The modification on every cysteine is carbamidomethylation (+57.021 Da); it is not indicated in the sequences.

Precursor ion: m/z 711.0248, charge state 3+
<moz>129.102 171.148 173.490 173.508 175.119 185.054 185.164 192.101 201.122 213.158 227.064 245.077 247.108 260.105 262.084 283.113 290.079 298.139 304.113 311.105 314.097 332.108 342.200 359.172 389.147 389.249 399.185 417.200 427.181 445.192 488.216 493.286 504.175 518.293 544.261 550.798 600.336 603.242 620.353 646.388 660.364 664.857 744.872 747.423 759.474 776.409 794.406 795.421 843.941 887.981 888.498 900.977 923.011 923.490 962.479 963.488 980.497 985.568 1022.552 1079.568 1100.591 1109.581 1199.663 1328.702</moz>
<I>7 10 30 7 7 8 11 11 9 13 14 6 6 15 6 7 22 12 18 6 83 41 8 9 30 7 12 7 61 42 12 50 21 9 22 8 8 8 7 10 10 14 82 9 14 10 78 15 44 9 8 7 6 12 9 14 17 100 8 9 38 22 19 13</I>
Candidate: [+42.0106]-SDSLVVCEVDPELKETLR
Posterior probability: 0.99
Alternatives: none close
Mods: acetylation on the N-terminus
Chemical formula: C90H151N23O34S
Monoisotopic mass: 2130.0515 Da
Explained intensity: 75%
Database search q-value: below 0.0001
Protein: Glia maturation factor gamma (Gmfg, Q9ERL7)
Residues: 2-19
Protein's organism: Mus musculus
Residues whose order the peaks leave open: S1-D2, P11-E12, T16-L17
Fragment ions:
y1 175.119
y3 389.249
y4 518.293
y5 646.388
y6 759.474
y8 985.568
y8^2 493.286
y9 1100.591
y9^2 550.798
y10 1199.663
y10^2 600.336
y11 1328.702
y11^2 664.857
y12^2 744.872
y13^2 794.406
y14^2 843.941
b2 245.077
b3 332.108
b4 445.192
b5 544.261
b2-H2O 227.064
b3-H2O 314.097
b4-H2O 427.181
a3 304.113
a4 417.200
LV-CO internal 185.164
SL internal 201.122
LV internal 213.158
VC internal 260.105
CE-CO internal 262.084
CE internal 290.079
VVC internal 359.172
VCE internal 389.147
VVCE internal 488.216
CEVD internal 504.175

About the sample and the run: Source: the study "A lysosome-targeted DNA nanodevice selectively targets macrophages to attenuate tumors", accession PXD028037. The biological material was derived from Mus musculus. The digestion used trypsin. Mass spectrometer: Orbitrap Fusion Lumos. Fragmentation method: HCD.